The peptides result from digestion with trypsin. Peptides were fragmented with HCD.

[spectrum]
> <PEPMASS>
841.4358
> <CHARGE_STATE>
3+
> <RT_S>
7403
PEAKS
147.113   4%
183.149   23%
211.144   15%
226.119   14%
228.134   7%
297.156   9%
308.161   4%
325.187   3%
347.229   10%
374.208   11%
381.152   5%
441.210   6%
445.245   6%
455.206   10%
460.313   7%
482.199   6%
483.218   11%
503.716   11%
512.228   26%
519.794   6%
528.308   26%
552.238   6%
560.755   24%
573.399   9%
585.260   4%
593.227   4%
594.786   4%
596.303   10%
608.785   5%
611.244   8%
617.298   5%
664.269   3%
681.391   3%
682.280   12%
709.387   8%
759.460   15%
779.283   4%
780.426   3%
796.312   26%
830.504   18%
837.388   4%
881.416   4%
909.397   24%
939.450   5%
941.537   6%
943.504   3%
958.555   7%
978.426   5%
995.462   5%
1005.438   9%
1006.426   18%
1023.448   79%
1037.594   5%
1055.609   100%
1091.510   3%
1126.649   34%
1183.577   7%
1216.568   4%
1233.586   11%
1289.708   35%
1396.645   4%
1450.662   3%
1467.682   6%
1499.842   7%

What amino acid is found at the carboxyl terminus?
Residue: lysine (K).

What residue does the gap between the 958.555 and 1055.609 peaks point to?
The gap comes to 97.054. The residue that fits is proline (P), residue mass 97.053.

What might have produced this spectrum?
ADGHTEANLNPLYAPQAGELLSLK - 99%

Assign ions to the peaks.
147.113 (y1) | 183.149 (int. PL-CO) | 211.144 (int. PL) | 226.119 (int. PQ) | 228.134 (int. NL) | 297.156 (int. APQ) | 325.187 (int. LNP) | 347.229 (y3) | 374.208 (int. PLY) | 381.152 (b4) | 445.245 (int. PLYA) | 455.206 (b9++) | 460.313 (y4) | 482.199 (b5) | 483.218 (int. PQAGE) | 503.716 (b10-NH3++) | 512.228 (b10++) | 519.794 (y10-NH3++) | 528.308 (y10++) | 552.238 (b11-NH3++) | 560.755 (b11++) | 573.399 (y5) | 593.227 (b6-H2O) | 596.303 (int. PQAGEL) | 608.785 (b12-NH3++) | 611.244 (b6) | 617.298 (b12++) | 664.269 (b7-H2O) | 682.280 (b7) | 759.460 (y7) | 830.504 (y8) | 881.416 (a9) | 909.397 (b9) | 941.537 (y9-NH3) | 958.555 (y9) | 1005.438 (b10-H2O) | 1006.426 (b10-NH3) | 1023.448 (b10) | 1037.594 (y10-H2O) | 1055.609 (y10) | 1126.649 (y11) | 1216.568 (b12-NH3) | 1233.586 (b12) | 1289.708 (y12) | 1396.645 (b13) | 1450.662 (b14-NH3) | 1467.682 (b14) | 1499.842 (y14)

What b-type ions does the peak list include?
b4, b5, b6, b7, b9, b10, b11, b12, b13 and b14.

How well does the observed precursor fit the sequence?
That is an error of +1.7 ppm, since the calculated m/z is 841.4344.

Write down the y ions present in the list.
y1, y3, y4, y5, y7, y8, y9, y10, y11, y12 and y14.

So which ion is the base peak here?
Peak at m/z 1055.609, assigned y10: the last 10 residues (PQAGELLSLK), charge 1+.